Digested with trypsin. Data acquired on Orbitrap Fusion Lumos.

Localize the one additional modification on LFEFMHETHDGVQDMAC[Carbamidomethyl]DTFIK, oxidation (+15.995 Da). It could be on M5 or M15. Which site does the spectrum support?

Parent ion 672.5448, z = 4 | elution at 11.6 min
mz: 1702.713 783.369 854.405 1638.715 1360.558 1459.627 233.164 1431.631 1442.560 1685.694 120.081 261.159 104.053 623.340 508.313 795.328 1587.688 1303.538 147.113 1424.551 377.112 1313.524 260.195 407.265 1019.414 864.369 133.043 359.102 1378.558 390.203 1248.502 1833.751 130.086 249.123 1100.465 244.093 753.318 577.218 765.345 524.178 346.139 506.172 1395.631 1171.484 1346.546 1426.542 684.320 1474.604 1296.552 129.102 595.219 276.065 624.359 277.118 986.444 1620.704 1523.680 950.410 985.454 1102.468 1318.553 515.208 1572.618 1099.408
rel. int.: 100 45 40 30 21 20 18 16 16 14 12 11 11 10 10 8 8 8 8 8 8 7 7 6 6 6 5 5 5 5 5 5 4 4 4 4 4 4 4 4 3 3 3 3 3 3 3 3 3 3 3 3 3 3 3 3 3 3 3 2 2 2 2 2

The signal assigned to b11 at 1360.558, b12 at 1459.627 and b14 at 1702.713 is compatible with M5 and not with M15. site: M5 | peptide: LFEFM[Oxidation]HETHDGVQDMAC[Carbamidomethyl]DTFIK.

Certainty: 0.99
Peak annotations:
104.053: Imm-M
120.081: Imm-F
129.102: y1-H2O
130.086: y1-NH3
133.043: Imm-C(cam)
147.113: y1
233.164: a2
244.093: internal QD
249.123: internal TF
260.195: y2
261.159: b2
276.065: internal C[Carbamidomethyl]D
277.118: internal FE
359.102: internal C[Carbamidomethyl]DT-H2O
377.112: internal C[Carbamidomethyl]DT
390.203: b3
407.265: y3
508.313: y4
524.178: internal C[Carbamidomethyl]DTF
623.340: y5
783.369: y6
854.405: y7
950.410: b7
985.454: y8
1100.465: y9
1303.538: b10
1360.558: b11
1395.631: b12-CH4SO
1431.631: a12
1459.627: b12
1523.680: b13-CH4SO
1587.688: b13
1638.715: b14-CH4SO
1685.694: b14-NH3
1702.713: b14
1833.751: b15